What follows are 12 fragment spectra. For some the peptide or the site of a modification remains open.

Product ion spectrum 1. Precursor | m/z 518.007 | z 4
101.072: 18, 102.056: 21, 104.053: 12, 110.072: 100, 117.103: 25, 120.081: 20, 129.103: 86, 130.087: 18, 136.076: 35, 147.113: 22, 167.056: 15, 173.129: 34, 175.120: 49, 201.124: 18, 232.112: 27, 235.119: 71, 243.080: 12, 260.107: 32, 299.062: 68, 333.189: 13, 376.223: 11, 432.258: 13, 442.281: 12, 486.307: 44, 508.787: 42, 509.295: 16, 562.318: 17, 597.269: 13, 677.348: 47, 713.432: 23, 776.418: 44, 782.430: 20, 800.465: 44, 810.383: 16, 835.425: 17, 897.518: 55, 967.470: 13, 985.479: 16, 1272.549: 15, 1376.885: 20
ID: RNPGGDGGVKDGEESQPTIR - 0.60
Explained peaks:
mz,ion
101.072,imm(Q)
102.056,imm(E)
175.120,y1
486.307,y4
597.269,b6
810.383,b9

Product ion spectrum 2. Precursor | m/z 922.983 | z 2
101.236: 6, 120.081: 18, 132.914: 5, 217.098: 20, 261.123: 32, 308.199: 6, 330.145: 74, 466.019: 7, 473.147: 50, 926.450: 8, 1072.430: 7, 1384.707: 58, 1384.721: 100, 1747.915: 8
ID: (ac)-AFSIPPLPWGYDGLAAK - 0.60
Explained peaks:
mz,ion
120.081,imm(F)
261.123,b2
308.199,IPP internal
330.145,b3-H2O
1384.721,y13

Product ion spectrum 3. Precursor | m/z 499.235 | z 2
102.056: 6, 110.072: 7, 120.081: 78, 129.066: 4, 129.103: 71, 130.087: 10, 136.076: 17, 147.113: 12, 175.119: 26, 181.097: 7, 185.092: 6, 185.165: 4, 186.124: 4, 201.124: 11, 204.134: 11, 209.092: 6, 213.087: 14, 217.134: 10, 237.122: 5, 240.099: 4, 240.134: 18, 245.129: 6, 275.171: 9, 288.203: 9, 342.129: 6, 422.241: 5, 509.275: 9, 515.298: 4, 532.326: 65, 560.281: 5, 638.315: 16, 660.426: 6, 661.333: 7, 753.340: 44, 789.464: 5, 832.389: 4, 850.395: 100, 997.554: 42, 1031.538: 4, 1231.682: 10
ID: FPDESFAGK - 0.99
Molecular formula: C46H64N10O15 | Cleavages seen: 8 of 8 | Order not fixed by the main ion series: none
Explained peaks:
mz,ion
102.056,imm(E)
120.081,imm(F)
129.066,AG internal
129.103,y1-H2O
130.087,y1-NH3
147.113,y1
185.092,PD-CO internal
186.124,y2-H2O
204.134,y2
213.087,PD internal
217.134,a2
245.129,b2
275.171,y3
342.129,PDE internal
422.241,y4
509.275,y5
638.315,y6
753.340,y7
832.389,y8-H2O
850.395,y8

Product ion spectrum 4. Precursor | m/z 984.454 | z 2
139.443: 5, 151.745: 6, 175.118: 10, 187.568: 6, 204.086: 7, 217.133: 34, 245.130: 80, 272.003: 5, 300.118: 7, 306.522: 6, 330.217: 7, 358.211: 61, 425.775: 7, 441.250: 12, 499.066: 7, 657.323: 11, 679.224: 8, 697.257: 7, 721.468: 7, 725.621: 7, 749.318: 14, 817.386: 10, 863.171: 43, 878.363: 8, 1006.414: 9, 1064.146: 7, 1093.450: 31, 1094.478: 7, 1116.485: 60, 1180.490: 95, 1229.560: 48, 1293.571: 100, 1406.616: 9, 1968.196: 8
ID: TSEPFILSSQENEM(ox)SPR - 0.90
Molecular formula: C82H130N22O32S | Cleavages seen: 7 of 16 | Order not fixed by the main ion series: T1-I6, N12-P16
Explained peaks:
mz,ion
175.118,y1
300.118,b3-H2O
358.211,PFI internal
657.323,b6-H2O
749.318,y6
817.386,y14-NH3²⁺
878.363,y7
1006.414,y8
1093.450,y9
1116.485,y10-CH4SO
1180.490,y10
1293.571,y11

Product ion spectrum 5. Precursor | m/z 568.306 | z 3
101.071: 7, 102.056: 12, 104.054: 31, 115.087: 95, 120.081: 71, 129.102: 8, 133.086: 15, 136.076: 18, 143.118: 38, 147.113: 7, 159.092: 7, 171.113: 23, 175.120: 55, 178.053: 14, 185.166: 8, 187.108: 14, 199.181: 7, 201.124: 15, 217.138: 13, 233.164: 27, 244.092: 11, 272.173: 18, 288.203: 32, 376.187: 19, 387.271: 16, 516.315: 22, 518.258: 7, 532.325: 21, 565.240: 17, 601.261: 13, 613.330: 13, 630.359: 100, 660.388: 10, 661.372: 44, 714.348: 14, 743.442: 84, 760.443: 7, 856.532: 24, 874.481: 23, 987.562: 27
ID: GLVADVVDSSVEFLPR - 0.90
Molecular formula: C76H123N19O25 | Cleavages seen: 6 of 15 | Order not fixed by the main ion series: G1-L2, V3-S10, F13-L14
Explained peaks:
mz,ion
102.056,imm(E)
120.081,imm(F)
143.118,a2
171.113,b2
175.120,y1
272.173,y2
376.187,VEF internal
532.325,y4
661.372,y5
760.443,y6

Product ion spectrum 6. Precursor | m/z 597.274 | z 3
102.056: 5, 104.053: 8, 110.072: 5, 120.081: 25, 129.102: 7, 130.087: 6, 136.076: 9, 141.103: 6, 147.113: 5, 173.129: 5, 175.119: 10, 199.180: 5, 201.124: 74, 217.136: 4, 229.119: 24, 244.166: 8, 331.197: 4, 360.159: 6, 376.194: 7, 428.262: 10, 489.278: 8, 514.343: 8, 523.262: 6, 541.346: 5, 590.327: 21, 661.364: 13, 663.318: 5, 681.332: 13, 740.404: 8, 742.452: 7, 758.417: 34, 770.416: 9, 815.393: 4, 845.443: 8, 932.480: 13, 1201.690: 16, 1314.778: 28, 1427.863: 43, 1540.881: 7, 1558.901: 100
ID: LSDFEMGDTLGTGSFGR - 0.90
Molecular formula: C76H116N20O28S | Cleavages seen: 4 of 16 | Order not fixed by the main ion series: L1-S2, D3-L10, G11-T12, G13-G16
Explained peaks:
mz,ion
102.056,imm(E)
104.053,imm(M)
120.081,imm(F)
173.129,a2
175.119,y1
201.124,b2
523.262,y5
663.318,y7-H2O
681.332,y7

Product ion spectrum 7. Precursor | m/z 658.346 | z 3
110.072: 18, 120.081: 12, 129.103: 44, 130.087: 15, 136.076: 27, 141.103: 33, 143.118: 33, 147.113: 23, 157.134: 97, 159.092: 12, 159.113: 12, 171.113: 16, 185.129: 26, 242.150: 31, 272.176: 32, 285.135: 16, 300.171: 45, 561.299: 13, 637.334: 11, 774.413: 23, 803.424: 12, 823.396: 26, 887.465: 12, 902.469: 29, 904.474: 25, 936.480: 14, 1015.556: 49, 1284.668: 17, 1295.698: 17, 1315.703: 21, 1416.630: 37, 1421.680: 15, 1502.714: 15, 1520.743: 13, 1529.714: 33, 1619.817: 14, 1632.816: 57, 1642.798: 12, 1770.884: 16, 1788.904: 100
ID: AIGVSNFHEHHIEELLK - 0.90
Molecular formula: C89H137N25O26 | Cleavages seen: 5 of 16 | Order not fixed by the main ion series: A1-I2, S5-F7, H8-L16
Explained peaks:
mz,ion
110.072,imm(H)
120.081,imm(F)
129.103,y1-H2O
130.087,y1-NH3
147.113,y1
157.134,a2
185.129,b2
242.150,b3
1284.668,y10
1632.816,y13
1770.884,y15-H2O
1788.904,y15

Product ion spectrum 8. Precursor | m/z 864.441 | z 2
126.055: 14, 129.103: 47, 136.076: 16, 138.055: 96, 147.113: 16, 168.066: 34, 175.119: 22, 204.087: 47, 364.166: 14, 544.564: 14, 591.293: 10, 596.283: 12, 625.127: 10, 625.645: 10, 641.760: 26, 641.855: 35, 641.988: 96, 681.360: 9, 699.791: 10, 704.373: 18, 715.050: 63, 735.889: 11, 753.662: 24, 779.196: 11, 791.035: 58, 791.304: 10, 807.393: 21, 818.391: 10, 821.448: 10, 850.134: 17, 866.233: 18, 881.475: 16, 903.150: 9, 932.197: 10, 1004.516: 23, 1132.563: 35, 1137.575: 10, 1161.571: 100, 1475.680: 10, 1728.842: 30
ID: (pyro)-QKQEVQTAQLVQC(cam)GK - 0.90
Molecular formula: C72H122N22O25S | Cleavages seen: 6 of 14 | Order not fixed by the main ion series: Q1-V5, T7-Q9, V11-Q12, C13-G14
Explained peaks:
mz,ion
129.103,y1-H2O
147.113,y1
364.166,y3
591.293,y5
704.373,y6
807.393,b7-H2O
1004.516,y9
1132.563,y10
1137.575,b10

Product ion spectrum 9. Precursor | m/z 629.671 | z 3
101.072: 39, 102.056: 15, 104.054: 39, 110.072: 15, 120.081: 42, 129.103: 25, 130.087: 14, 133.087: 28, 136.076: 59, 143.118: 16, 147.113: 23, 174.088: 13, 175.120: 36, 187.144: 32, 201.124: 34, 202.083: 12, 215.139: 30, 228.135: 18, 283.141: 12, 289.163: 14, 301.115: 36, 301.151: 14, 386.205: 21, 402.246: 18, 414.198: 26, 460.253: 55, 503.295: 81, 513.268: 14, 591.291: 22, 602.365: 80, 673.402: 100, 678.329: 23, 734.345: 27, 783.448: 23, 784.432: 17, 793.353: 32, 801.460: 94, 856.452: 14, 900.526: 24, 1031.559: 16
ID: ADNLVTLEMVQAVTINR - 0.99
Molecular formula: C80H139N23O27S | Cleavages seen: 11 of 16 | Order not fixed by the main ion series: A1-N3, T6-M9
Explained peaks:
mz,ion
101.072,imm(Q)
102.056,imm(E)
104.054,imm(M)
175.120,y1
187.144,TL-CO internal
201.124,VT internal
215.139,TL internal
228.135,NL internal
289.163,y2
301.115,b3
386.205,a4
402.246,y3
414.198,b4
503.295,y4
513.268,b5
602.365,y5
673.402,y6
783.448,y7-H2O
784.432,y7-NH3
801.460,y7
900.526,y8

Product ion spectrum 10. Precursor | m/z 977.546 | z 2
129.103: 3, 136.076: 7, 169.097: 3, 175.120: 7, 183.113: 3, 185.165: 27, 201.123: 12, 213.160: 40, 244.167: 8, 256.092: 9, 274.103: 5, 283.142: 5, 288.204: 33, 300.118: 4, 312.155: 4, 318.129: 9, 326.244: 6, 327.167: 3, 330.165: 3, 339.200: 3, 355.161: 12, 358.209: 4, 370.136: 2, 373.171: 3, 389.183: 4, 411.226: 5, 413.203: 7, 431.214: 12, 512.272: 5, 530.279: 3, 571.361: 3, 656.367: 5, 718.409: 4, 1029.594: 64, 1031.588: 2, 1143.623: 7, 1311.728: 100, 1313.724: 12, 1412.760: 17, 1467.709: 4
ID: LVISETPANPTLTLTDIR - 0.99
Molecular formula: C86H148N22O29 | Cleavages seen: 7 of 17 | Order not fixed by the main ion series: L1-V2, S4-T6, P7-N9, P10-L12, T13-D16
Explained peaks:
mz,ion
169.097,PA internal
175.120,y1
183.113,IS-H2O internal
185.165,a2
201.123,IS internal
213.160,b2
283.142,PAN internal
288.204,y2
300.118,SET-H2O internal
312.155,ISE-H2O internal
318.129,SET internal
326.244,b3
330.165,ISE internal
431.214,ISET internal
656.367,y12²⁺
718.409,y6
1029.594,y9
1311.728,y12

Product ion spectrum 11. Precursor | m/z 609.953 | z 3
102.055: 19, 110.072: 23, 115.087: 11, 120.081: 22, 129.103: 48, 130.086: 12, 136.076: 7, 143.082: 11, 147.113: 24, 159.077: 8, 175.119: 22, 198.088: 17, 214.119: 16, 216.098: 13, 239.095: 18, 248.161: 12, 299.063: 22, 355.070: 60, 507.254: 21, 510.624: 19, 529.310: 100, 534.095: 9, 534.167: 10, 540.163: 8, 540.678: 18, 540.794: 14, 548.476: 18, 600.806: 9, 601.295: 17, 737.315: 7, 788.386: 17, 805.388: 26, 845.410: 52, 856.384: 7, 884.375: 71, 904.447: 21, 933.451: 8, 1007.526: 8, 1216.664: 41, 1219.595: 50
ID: EGPRGEEEVGGSDPSVAR - 0.90
Molecular formula: C73H118N24O31 | Cleavages seen: 5 of 17 | Order not fixed by the main ion series: E1-E8, G11-D13, P14-A17
Explained peaks:
mz,ion
102.055,a1
159.077,a2
175.119,y1
214.119,VGG internal
529.310,y5
737.315,b7-H2O
788.386,y8
845.410,y9
856.384,a8
884.375,b8

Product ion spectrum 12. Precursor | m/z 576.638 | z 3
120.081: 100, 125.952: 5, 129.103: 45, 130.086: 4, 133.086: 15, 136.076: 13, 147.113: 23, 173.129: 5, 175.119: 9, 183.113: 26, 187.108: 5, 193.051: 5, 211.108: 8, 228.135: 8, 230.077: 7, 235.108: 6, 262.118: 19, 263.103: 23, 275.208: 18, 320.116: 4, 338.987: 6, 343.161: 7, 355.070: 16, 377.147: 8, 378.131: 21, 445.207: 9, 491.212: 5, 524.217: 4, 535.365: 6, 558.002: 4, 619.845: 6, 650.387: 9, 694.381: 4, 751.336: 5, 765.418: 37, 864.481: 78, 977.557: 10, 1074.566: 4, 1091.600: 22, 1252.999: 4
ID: LNDFFNIVDDFLKK - 0.99
Molecular formula: C82H122N18O23 | Cleavages seen: 11 of 13 | Order not fixed by the main ion series: L1-N2, F11-L12
Explained peaks:
mz,ion
120.081,imm(F)
129.103,y1-H2O
130.086,y1-NH3
147.113,y1
211.108,b2-NH3
228.135,b2
230.077,ND internal
235.108,DF-CO internal
262.118,FN internal
263.103,DF internal
275.208,y2
343.161,b3
377.147,NDF internal
378.131,DDF internal
491.212,DDFL internal
524.217,NDFF internal
535.365,y4
619.845,y10²⁺
650.387,y5
751.336,b6
765.418,y6
864.481,y7
977.557,y8
1074.566,y9-NH3
1091.600,y9

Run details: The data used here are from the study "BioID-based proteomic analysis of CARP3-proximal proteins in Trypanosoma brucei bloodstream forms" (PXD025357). The sample analysed here came from Trypanosoma brucei. Proteins were subjected to digestion with trypsin. Note that the instrument was Q Exactive. Charge deconvolution was applied to those fragments whose charge was readable.